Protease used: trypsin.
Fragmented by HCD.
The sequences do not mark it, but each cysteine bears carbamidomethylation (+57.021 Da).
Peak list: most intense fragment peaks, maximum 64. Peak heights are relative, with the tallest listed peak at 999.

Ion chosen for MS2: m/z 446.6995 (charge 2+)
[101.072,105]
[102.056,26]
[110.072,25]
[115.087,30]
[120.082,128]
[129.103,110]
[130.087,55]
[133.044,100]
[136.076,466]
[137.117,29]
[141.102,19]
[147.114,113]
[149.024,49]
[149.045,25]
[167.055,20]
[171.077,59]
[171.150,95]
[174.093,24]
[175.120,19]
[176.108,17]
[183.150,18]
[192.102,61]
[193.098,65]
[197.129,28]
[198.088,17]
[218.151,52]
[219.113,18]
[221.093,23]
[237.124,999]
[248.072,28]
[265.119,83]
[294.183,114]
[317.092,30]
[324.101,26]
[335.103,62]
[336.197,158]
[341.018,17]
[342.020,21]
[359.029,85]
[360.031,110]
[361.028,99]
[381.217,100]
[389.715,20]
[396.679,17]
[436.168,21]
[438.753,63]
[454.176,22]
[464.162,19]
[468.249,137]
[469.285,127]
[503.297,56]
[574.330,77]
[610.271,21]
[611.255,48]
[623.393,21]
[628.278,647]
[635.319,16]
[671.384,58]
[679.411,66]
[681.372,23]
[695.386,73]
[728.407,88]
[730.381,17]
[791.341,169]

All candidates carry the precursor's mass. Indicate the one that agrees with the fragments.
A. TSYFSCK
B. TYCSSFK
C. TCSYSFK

Choice B (TYCSSFK).

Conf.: 0.99
Explained peaks:
120.082: immonium F
129.103: y1-18
130.087: y1-17
133.044: immonium C(cam)
136.076: immonium Y
147.114: y1
237.124: a2
248.072: CS internal
265.119: b2
294.183: y2
317.092: CSS-18 internal
324.101: YC internal
335.103: CSS internal
381.217: y3
468.249: y4
610.271: y5-18
611.255: y5-17
628.278: y5
791.341: y6